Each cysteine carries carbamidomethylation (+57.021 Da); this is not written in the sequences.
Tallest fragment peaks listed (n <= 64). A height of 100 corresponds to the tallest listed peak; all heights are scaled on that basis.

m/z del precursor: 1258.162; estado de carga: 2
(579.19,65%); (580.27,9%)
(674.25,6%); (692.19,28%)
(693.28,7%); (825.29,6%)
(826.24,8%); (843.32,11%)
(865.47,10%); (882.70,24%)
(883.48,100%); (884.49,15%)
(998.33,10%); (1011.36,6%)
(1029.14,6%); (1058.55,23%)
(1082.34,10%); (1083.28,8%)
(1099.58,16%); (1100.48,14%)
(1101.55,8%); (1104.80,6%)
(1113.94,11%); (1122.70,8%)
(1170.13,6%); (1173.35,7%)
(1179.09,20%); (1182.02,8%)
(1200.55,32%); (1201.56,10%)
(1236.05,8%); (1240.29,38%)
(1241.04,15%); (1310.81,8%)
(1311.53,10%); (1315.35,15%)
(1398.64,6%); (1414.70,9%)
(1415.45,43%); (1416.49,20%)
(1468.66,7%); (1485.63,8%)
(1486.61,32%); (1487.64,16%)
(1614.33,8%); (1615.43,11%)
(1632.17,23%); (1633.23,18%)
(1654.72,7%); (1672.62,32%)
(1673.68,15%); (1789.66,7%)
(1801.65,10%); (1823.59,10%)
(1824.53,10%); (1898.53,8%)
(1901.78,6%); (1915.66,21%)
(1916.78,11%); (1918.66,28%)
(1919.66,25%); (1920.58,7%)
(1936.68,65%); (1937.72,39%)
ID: SALQSINEWASQTTDGK[+6.0201]LPEVTK[+6.0201]
Match probability: 0.99
Modifications: a heavy SILAC label on K17 and a heavy SILAC label on K23
Formula: C96[13C]12H175N29O39
Calculated mass: 2514.3005 Da
Matched intensity: 74%
Bonds covered: 14 of 22
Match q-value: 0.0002
Taxon: Mus musculus
Precursor neutral mass: 2514.309 Da
Annotation:
(579.19,65%) "y5"; (580.27,9%) "y5 iso1"
(674.25,6%) "y6-H2O"; (692.19,28%) "y6"
(693.28,7%) "y6 iso1"; (825.29,6%) "b8-H2O"
(826.24,8%) "b8-NH3 or y7"; (843.32,11%) "b8"
(865.47,10%) "y8-H2O"; (882.70,24%) "unassigned"
(883.48,100%) "y8"; (884.49,15%) "y8 iso1"
(998.33,10%) "y9"; (1011.36,6%) "b9-H2O"
(1029.14,6%) "b9"; (1058.55,23%) "y19++"
(1082.34,10%) "b10-H2O or y10-NH3"; (1083.28,8%) "unassigned"
(1099.58,16%) "y10"; (1100.48,14%) "unassigned"
(1101.55,8%) "unassigned"; (1104.80,6%) "unassigned"
(1113.94,11%) "unassigned"; (1122.70,8%) "unassigned"
(1170.13,6%) "unassigned"; (1173.35,7%) "unassigned"
(1179.09,20%) "y21++"; (1182.02,8%) "b22++"
(1200.55,32%) "y11"; (1201.56,10%) "y11 iso1"
(1236.05,8%) "unassigned"; (1240.29,38%) "unassigned"
(1241.04,15%) "unassigned"; (1310.81,8%) "unassigned"
(1311.53,10%) "y12-NH3"; (1315.35,15%) "b12"
(1398.64,6%) "unassigned"; (1414.70,9%) "unassigned"
(1415.45,43%) "y13"; (1416.49,20%) "unassigned"
(1468.66,7%) "y14-H2O"; (1485.63,8%) "unassigned"
(1486.61,32%) "y14"; (1487.64,16%) "y14 iso1"
(1614.33,8%) "unassigned"; (1615.43,11%) "b15-NH3"
(1632.17,23%) "unassigned"; (1633.23,18%) "unassigned"
(1654.72,7%) "y15-H2O"; (1672.62,32%) "y15"
(1673.68,15%) "y15 iso1"; (1789.66,7%) "unassigned"
(1801.65,10%) "y16"; (1823.59,10%) "b17"
(1824.53,10%) "b17 iso1"; (1898.53,8%) "unassigned"
(1901.78,6%) "unassigned"; (1915.66,21%) "y17"
(1916.78,11%) "y17 iso1"; (1918.66,28%) "b18-H2O"
(1919.66,25%) "b18-H2O iso1"; (1920.58,7%) "unassigned"
(1936.68,65%) "b18"; (1937.72,39%) "b18 iso1"

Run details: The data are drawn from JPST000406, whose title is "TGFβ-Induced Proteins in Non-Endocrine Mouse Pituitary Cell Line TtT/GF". The sample material stems from Mus musculus. The sample: strain: TtT/GF; material: cultured cells; silac mix: vehicle (light) and SB431542 TGFβ receptor I inhibitor (heavy); fraction: fraction 4. Digestion of the proteins employed trypsin. MS/MS acquired on LTQ Orbitrap. Fragments were measured at unit resolution, so match them within 0.5 m/z.